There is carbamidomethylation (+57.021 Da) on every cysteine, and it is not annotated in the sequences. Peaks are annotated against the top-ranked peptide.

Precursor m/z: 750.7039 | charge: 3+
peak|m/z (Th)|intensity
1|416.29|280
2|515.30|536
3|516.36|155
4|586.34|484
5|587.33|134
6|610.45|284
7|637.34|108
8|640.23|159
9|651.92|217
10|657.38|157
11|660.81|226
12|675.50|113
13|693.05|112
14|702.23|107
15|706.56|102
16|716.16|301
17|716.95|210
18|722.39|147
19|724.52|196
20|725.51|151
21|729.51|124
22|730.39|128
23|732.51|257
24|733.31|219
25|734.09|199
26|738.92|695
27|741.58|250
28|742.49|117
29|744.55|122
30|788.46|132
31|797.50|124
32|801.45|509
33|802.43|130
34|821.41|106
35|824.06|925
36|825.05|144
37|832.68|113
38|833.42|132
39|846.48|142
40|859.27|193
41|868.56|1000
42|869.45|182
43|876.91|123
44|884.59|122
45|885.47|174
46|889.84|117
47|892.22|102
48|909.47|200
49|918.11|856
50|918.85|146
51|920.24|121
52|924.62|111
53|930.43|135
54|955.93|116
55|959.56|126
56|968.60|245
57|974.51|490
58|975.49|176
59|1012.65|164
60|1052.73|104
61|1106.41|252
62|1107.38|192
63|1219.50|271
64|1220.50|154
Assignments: {"416.29": "y3", "515.30": "y4", "586.34": "y5", "587.33": "y5 isotope", "610.45": "b11++", "651.92": "b12-H2O++", "657.38": "y6", "660.81": "b12++", "716.16": "b13-H2O++", "788.46": "b15-H2O++", "797.50": "b15++", "801.45": "y8", "802.43": "y8 isotope", "824.06": "b16-H2O++", "868.56": "b17++", "918.11": "b18++", "920.24": "y17++", "930.43": "y9", "968.60": "y18++", "974.51": "b19++", "1106.41": "b10", "1107.38": "b10 isotope", "1219.50": "b11", "1220.50": "b11 isotope"}
Best match: QGEPGDDFFIITEGSAAVLQR
Assignment confidence: high
PTMs: none | Chemical formula: C99H152N26O34 | Cleavages seen: 11 of 20 | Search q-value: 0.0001 | Observed mass: 2249.090 Da

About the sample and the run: The analysed material came from Magallana gigas. Sample details: material: gill mitochondria; extract: phosphoprotein-enriched mitochondrial proteins. The enzyme used for digestion was trypsin. Fragment tolerance: 0.5 m/z.